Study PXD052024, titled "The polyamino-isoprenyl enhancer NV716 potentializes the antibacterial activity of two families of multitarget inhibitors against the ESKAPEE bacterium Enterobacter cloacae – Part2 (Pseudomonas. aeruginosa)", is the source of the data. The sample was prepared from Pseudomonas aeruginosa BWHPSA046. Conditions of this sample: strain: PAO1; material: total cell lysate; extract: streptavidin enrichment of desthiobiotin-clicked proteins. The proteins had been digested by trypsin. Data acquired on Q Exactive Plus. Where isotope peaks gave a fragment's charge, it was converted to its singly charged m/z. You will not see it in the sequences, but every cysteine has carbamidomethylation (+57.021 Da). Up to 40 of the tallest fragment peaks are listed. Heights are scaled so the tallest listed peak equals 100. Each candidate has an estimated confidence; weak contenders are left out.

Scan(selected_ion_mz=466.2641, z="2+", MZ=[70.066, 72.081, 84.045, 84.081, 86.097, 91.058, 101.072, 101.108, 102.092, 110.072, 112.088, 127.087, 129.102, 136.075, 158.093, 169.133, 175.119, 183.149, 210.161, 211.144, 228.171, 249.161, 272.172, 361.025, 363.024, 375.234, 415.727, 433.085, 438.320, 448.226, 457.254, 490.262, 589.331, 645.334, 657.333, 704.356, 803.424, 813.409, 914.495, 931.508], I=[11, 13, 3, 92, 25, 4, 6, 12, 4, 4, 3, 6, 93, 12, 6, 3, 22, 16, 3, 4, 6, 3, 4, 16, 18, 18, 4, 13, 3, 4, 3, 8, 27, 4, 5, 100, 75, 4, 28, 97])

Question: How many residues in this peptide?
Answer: 8 amino acid residues.

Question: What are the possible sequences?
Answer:
- KVDVDSLR (99%)

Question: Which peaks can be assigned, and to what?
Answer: y_1 175.119; y_3 375.234; y_4 490.262; y_5 589.331; y_6 704.356; y_7 803.424; b_2 228.171; y_1-NH3 158.093; b_2-H2O 210.161; b_2-NH3 211.144; a_1 101.108; parent-H2O 2+ 457.254; immonium V 72.081; immonium K-NH3 84.081; immonium L/I 86.097; immonium R-NH3 112.088